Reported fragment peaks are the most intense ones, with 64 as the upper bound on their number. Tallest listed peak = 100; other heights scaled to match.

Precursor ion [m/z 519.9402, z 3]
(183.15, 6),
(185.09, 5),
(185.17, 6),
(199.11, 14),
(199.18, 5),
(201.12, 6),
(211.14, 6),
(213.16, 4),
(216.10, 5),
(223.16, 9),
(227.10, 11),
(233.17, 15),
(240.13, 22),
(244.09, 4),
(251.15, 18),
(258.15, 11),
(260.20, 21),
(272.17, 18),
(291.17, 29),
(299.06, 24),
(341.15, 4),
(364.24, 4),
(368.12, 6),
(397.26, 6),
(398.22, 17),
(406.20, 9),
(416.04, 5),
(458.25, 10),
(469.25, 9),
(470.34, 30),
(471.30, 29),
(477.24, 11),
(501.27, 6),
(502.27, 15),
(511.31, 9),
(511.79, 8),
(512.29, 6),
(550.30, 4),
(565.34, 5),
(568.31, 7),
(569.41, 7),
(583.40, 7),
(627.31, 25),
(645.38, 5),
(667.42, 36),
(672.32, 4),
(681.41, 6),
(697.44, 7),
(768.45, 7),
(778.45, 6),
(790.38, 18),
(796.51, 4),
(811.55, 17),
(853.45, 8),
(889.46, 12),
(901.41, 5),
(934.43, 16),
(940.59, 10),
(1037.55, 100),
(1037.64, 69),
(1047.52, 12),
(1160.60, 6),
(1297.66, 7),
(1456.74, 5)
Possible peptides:
- FIHLLGSYDDHLK: 0.99
Chemical formula: C73H108N18O20; Calculated mass: 1556.7987 Da; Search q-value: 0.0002; Order not fixed by the main ion series: F1-I2, L12-K13
What each peak is:
233.17: a2
240.13: int. LGS-H2O
258.15: int. LGS
260.20: y2
364.24: int. IHL
368.12: int. DDH
397.26: y3
398.22: b3
511.31: b4
512.29: y4
627.31: y5
681.41: b6
768.45: b7
790.38: y6
934.43: y8
1047.52: y9
1160.60: y10
1297.66: y11

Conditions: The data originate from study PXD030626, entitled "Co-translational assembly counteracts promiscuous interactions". This one is from Saccharomyces cerevisiae. Recorded for this sample: material: affinity pull-down eluate. The enzyme used for digestion was trypsin. Mass spectrometer used: Orbitrap Fusion Lumos. The software merged each recognised isotope cluster into one peak at charge 1.